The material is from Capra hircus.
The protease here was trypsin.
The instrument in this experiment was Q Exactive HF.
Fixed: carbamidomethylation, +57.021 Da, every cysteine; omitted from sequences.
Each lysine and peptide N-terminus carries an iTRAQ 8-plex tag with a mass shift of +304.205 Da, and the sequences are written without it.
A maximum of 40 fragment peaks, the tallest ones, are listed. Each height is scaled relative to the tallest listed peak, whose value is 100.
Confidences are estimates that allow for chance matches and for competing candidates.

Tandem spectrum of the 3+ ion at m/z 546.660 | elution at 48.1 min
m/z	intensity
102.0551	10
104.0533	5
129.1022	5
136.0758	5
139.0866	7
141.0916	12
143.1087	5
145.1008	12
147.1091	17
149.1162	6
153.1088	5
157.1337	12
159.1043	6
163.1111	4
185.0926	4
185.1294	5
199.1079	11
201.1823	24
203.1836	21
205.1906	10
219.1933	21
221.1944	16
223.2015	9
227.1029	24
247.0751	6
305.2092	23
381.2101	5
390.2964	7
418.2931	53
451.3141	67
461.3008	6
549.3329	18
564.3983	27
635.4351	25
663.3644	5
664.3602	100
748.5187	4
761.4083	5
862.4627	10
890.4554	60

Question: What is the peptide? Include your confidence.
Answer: IMDPEIALK [99%]

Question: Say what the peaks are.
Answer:
| m/z | ion |
|---|---|
| 102.0551 | immonium E |
| 104.0533 | immonium M |
| 199.1079 | PE-CO internal |
| 227.1029 | PE internal |
| 247.0751 | MD internal |
| 305.2092 | cleaved tag |
| 390.2964 | a1 |
| 418.2931 | b1 |
| 451.3141 | y1 |
| 549.3329 | b2 |
| 564.3983 | y2 |
| 635.4351 | y3 |
| 664.3602 | b3 |
| 748.5187 | y4 |
| 761.4083 | b4 |
| 862.4627 | a5 |
| 890.4554 | b5 |